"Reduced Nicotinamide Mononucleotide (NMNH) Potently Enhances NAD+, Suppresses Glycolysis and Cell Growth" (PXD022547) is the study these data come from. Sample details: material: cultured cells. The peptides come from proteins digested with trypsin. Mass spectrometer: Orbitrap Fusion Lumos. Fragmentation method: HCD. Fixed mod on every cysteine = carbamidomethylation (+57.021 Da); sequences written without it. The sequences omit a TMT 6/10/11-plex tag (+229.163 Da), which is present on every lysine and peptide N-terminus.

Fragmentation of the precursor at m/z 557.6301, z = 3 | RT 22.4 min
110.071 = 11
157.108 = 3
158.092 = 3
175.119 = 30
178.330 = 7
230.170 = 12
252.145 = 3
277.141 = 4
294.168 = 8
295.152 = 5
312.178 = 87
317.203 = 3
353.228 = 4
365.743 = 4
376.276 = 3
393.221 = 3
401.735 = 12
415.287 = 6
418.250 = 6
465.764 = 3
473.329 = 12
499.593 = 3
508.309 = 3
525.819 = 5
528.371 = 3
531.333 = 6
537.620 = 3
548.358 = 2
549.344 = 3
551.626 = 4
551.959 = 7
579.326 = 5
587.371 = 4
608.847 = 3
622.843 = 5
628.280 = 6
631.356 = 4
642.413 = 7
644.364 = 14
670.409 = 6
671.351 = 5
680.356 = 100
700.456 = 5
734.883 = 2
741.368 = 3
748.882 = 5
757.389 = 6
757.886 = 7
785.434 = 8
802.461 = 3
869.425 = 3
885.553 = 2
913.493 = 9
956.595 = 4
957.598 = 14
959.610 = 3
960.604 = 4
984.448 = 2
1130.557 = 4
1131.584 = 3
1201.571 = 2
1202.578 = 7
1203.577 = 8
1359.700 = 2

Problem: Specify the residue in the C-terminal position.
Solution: R, that is, arginine.

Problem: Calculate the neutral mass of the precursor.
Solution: 1669.868 Da, i.e. (m/z − 1.00728) × 3.

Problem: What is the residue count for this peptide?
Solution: Length: 12 residues.

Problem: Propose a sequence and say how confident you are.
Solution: STLRDQINSDHR 0.99

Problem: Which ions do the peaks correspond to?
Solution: 110.071 [immonium H], 157.108 [y1-H2O], 158.092 [y1-NH3], 175.119 [y1], 230.170 [intact tag], 294.168 [y2-H2O], 295.152 [y2-NH3], 312.178 [y2], 317.203 [b1], 393.221 [b5-NH3²⁺], 401.735 [b5²⁺], 418.250 [b2], 465.764 [b6²⁺], 531.333 [b3], 551.626 [prec-H2O³⁺], 551.959 [prec-NH3³⁺], 579.326 [b8²⁺], 622.843 [b9²⁺], 628.280 [y5], 670.409 [b4-NH3], 671.351 [b10-H2O²⁺], 680.356 [b10²⁺], 741.368 [y6], 748.882 [b11²⁺], 785.434 [b5-NH3], 802.461 [b5], 869.425 [y7], 913.493 [b6-NH3], 984.448 [y8], 1359.700 [b10]

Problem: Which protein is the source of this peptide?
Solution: Splicing factor 3A subunit 3 (SF3A3, Q12874), residues 31 to 42.